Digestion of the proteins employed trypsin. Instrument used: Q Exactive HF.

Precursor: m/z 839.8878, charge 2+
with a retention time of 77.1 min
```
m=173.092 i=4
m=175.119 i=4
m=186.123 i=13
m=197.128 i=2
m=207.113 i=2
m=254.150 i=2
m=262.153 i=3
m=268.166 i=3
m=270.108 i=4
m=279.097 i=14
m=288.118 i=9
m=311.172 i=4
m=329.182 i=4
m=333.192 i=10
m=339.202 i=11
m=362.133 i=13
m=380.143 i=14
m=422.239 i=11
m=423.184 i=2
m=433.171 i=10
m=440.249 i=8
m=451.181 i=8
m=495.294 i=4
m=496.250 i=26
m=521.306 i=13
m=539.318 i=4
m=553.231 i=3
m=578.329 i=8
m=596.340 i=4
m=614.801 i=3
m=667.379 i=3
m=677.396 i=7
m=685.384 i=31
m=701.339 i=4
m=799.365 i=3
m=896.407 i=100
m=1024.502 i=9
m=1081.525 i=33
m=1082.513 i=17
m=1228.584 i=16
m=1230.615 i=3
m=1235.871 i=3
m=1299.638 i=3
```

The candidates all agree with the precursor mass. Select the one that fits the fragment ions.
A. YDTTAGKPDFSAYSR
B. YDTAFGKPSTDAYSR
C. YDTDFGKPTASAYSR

It's B: YDTAFGKPSTDAYSR.

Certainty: very high
Fragment matches: y1 (175.12), y2 (262.15), y4 (496.25), y7 (799.37), y8 (896.41), y9 (1024.50), y10 (1081.53), y11 (1228.58), y11^2 (614.80), y12 (1299.64), b2 (279.10), b3 (380.14), b4 (451.18), b3-H2O (362.13), b4-H2O (433.17), a4 (423.18), TA internal (173.09), GK internal (186.12), DTA-H2O internal (270.11), DTA internal (288.12), FGK internal (333.19)